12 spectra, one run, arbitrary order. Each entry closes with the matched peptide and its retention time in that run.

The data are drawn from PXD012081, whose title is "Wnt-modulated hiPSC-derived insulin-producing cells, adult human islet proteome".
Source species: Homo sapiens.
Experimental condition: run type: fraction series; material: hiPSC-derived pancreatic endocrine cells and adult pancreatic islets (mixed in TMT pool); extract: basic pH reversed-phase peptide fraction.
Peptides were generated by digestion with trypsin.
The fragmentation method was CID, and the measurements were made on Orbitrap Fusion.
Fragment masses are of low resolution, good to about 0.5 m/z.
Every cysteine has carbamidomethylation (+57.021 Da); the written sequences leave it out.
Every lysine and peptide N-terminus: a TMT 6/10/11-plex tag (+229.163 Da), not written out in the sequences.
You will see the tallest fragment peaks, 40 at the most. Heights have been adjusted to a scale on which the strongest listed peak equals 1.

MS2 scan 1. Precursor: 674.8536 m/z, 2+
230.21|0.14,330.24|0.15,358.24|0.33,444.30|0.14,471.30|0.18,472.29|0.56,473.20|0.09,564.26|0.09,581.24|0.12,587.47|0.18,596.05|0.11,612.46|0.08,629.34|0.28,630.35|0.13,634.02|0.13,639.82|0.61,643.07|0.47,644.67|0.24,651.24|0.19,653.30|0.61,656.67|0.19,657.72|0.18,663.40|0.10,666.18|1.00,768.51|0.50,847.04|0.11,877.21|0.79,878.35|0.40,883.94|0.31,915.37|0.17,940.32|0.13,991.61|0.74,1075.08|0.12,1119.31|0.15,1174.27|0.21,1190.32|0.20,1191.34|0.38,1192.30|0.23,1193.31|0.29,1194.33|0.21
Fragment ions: precursor-H2O++ (666.18), y7 (877.21), y8 (991.61), b2 (472.29), b5 (768.51), y7 isotope (878.35), b1 (358.24), b6 (915.37), a1 (330.24), a2 (444.30), y4 (581.24), b2 isotope (473.20), y4-NH3 (564.26)
Possible identities:
- QNPAQFCVR (confidence 99%)
tR = 37.0 min

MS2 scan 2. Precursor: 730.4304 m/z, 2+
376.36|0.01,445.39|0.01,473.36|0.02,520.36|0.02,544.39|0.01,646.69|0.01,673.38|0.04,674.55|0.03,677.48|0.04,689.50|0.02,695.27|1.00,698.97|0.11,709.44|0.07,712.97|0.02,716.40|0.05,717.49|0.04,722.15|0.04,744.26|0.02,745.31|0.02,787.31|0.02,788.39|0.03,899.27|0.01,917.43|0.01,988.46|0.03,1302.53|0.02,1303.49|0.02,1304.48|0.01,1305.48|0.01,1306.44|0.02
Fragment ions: b5 (673.38), y3 (520.36), y1 (376.36)
Possible identities:
- SGVAEAPVGSK (confidence 99%)
tR = 37.4 min

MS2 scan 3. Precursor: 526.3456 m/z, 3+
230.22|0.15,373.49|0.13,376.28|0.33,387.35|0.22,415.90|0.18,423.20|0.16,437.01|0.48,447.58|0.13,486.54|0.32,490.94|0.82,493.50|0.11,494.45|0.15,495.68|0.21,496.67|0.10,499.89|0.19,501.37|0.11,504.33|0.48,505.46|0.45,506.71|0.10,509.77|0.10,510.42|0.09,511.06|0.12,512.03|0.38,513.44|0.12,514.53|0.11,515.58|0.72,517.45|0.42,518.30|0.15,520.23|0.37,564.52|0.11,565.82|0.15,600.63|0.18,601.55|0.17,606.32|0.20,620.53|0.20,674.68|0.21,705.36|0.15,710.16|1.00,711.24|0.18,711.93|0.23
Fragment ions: b4++ (437.01), y1 (376.28), b5++ (486.54), b3++ (387.35), y3 (606.32), y4 (705.36)
Possible identities:
- SKVVVTEK (confidence 99%)
tR = 40.4 min

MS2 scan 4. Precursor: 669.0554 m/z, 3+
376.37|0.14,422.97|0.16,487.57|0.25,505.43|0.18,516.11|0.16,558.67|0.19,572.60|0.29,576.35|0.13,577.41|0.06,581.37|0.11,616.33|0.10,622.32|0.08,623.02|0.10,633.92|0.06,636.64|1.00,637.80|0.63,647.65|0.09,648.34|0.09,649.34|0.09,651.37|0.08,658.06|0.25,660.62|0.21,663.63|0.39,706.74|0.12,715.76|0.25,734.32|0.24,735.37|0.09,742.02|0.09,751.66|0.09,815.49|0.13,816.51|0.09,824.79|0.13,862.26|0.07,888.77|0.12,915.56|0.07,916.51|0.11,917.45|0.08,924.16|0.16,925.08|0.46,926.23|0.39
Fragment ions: b7++ (636.64), b6++ or y9-H2O++ (572.60), b4++ (487.57), b9++ or b2 (715.76), y5 (734.32), y2 (505.43), b3++ or y6-H2O++ (422.97), b5++ (516.11), y1 (376.37), y3 (576.35), y11++ (824.79), y9++ (581.37), b10-H2O++ (742.02), y5 isotope (735.37), y3 isotope (577.41)
Possible identities:
- QKEEGLQASAEK (confidence 99%)
tR = 35.2 min

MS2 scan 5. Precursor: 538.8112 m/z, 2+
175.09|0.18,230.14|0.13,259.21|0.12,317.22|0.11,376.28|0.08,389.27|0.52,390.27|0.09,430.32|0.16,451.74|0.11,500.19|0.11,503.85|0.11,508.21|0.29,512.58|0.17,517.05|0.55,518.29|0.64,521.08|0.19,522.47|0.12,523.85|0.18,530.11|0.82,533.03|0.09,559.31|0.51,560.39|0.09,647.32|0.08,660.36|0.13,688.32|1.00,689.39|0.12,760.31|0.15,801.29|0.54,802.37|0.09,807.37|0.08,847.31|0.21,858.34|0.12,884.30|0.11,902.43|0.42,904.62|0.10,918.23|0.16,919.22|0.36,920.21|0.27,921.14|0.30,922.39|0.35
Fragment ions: b4 (688.32), precursor-H2O++ (530.11), y4 (518.29), b5 (801.29), y3 (389.27), b3 (559.31), b6 (902.43), y1 (175.09), b2 (430.32), y6 (760.31), a4 (660.36), b4 isotope (689.39), b1 (317.22), b3 isotope (560.39), y3 isotope (390.27), b5 isotope (802.37), y5 (647.32)
Possible identities:
- SLEELTR (confidence 99%)
tR = 42.5 min

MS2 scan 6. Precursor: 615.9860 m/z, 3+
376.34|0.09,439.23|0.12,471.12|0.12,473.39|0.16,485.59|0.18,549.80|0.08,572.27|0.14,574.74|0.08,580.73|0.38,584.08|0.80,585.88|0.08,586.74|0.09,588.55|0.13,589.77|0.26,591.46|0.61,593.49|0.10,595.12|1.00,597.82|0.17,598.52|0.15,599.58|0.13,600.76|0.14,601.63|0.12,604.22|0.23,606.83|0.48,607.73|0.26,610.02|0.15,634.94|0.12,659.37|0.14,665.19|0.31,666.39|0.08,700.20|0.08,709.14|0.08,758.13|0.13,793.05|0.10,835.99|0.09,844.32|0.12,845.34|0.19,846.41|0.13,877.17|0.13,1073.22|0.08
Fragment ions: b10++ (591.46), y6 (665.19), y12++ (604.22), precursor-H2O+++ (610.02), y8 (877.17), y8++ (439.23), b11++ (634.94), b14++ (793.05), b12++ (700.20)
Possible identities:
- VRGPVSGSPDSMNASR (confidence 99%)
tR = 31.1 min

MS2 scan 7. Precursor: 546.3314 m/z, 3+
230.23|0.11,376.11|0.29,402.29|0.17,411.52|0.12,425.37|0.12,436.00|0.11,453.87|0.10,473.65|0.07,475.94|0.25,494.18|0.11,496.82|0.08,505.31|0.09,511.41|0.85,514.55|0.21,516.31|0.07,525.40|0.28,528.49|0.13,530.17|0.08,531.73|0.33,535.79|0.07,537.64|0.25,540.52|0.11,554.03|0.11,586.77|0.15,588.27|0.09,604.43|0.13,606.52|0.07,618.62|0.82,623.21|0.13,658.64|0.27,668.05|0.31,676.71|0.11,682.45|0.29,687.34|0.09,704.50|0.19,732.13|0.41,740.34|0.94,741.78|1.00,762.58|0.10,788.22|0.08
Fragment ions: b7++ (618.62), b9++ (732.13), b8++ (668.05), b5++ (525.40), b4++ (475.94), y3 (402.29), y9++ (623.21), b3++ (425.37), b6++ (554.03), precursor-H2O+++ (540.52), y6 (687.34), y5 (588.27), y7 (788.22), b5-H2O++ (516.31)
Possible identities:
- YKVTVGEVQR (confidence 99%)
tR = 42.1 min

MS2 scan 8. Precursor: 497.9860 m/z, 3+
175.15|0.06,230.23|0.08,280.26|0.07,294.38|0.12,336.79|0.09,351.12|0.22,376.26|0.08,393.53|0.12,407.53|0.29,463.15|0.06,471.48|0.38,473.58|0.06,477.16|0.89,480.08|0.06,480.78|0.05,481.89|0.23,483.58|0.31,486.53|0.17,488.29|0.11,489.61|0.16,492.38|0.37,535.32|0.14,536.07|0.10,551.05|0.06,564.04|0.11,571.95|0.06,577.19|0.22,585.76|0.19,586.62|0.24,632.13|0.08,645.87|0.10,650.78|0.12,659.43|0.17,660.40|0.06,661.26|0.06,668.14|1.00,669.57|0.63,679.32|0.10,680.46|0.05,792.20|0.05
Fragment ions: b4++ (471.48), precursor-H2O+++ (492.38), b3++ (407.53), b2++ (351.12), b6++ (585.76), b7++ (659.43), b5++ (535.32), b1++ (294.38), y5 (679.32), y5-H2O (661.26), y1 (175.15), y5 isotope (680.46)
Possible identities:
- KLIQQTFR (confidence 99%)
tR = 53.2 min

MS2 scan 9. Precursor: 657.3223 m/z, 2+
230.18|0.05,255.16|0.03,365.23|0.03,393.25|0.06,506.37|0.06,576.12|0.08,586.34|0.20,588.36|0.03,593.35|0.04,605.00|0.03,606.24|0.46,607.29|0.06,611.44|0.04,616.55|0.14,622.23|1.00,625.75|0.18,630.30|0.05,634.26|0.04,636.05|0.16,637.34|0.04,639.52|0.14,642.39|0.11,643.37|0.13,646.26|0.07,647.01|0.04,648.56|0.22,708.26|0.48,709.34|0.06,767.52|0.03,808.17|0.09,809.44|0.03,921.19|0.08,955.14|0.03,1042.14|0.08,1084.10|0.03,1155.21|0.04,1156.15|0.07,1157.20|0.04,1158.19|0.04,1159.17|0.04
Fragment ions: b4 (708.26), y5 (606.24), precursor-H2O++ (648.56), y7 (808.17), y8 (921.19), b2 (506.37), b4 isotope (709.34), y5 isotope (607.29), b1 (393.25), b3 (593.35), y5-H2O (588.36), a1 (365.23), y2-NH3 (255.16)
Possible identities:
- YLSDSCSPR (confidence 99%)
tR = 28.3 min

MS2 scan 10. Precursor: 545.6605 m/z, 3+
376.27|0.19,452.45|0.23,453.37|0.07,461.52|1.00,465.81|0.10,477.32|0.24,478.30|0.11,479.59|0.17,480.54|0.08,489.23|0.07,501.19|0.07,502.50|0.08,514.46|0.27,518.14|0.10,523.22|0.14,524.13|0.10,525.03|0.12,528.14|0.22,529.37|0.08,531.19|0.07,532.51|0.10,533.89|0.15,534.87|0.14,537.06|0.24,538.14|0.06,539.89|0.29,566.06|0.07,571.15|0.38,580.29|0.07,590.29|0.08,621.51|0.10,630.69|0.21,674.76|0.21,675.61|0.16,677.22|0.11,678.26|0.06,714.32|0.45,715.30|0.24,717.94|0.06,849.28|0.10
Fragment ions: y6++ (461.52), b4 (714.32), b8-H2O++ (571.15), precursor-H2O+++ (539.89), b2 or b7-H2O++ (514.46), y2 (477.32), b4 isotope (715.30), b9++ (630.69), y1 (376.27), b7++ (523.22), y7++ (518.14), y3 (590.29)
Possible identities:
- FHSLPFSLTK (confidence 99%)
tR = 140.1 min

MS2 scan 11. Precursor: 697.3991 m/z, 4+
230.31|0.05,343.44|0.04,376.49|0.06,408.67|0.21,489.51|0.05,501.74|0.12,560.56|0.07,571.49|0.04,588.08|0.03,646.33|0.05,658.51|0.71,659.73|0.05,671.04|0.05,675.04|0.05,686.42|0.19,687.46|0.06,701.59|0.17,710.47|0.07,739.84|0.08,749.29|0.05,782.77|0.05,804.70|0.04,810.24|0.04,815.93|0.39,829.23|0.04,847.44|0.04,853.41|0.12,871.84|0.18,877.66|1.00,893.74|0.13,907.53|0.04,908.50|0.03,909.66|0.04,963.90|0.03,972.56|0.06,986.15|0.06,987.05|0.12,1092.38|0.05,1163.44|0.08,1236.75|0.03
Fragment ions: y13+++ (658.51), y5 or y17+++ (815.93), y5++ or b5++ (408.67), b4 (686.42), b11++ (893.74), y7++ (501.74), y3 (560.56), y1 (376.49), b4 isotope (687.46), y9++ (646.33), b9++ (749.29), y16+++ (782.77), y2 (489.51), b1 (343.44), b10++ (829.23), b3 (571.49), y11+++ (588.08)
Possible identities:
- IVEDEPNKICEADRVAIK (confidence 99%)
tR = 104.2 min

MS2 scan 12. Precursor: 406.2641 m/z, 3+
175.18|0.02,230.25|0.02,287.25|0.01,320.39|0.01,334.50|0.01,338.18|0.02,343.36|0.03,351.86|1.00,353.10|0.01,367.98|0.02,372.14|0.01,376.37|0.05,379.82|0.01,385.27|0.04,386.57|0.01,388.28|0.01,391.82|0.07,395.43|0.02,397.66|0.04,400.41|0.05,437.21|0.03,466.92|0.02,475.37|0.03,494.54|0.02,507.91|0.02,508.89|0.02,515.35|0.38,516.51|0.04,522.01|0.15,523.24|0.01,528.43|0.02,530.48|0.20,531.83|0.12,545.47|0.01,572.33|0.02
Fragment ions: y4++ (351.86), b3 (515.35), b6++ (522.01), b3 isotope (516.51), b4 (572.33), y1 (175.18)
Possible identities:
- GLDGLKR (confidence 90%)
- GEVGKLR (confidence 5%)
The fragments do not clearly separate these candidates.
tR = 38.7 min